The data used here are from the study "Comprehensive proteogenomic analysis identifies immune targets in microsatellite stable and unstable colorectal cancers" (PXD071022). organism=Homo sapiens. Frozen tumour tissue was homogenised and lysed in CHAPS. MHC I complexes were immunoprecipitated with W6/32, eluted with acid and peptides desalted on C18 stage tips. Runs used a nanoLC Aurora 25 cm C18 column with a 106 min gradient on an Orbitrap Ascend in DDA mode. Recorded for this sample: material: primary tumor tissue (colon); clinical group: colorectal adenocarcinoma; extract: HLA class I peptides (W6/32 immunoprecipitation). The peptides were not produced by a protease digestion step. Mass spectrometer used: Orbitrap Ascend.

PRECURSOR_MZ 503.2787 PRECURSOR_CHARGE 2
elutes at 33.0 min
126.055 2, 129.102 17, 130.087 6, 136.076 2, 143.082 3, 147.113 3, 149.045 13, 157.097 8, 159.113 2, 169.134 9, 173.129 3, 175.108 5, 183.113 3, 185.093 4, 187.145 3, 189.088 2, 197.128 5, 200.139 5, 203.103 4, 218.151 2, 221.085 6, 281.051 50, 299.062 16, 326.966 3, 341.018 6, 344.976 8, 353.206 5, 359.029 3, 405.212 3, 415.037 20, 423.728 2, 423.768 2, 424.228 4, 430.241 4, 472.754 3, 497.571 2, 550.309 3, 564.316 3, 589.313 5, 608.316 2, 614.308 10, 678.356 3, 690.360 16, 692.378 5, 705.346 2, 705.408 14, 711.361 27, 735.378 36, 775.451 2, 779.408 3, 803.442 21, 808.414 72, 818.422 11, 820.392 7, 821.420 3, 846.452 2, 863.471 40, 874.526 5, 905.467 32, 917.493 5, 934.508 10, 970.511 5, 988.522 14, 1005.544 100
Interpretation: AAKGNLREF
Estimated confidence: very strong, 99%
Mods: none | Elemental formula: C44H72N14O13 | Calculated mass: 1004.5403 Da | Intensity explained: 30% | Backbone bonds with an ion: 5 of 8 | Observed mass: 1004.543 Da
Assigned peaks:
143.08	b2
423.73	y7-NH3^2
424.23	b5-H2O
564.32	y4
678.36	y5
735.38	y6
846.45	y7-NH3
863.47	y7
917.49	y8-NH3
934.51	y8
1005.54	p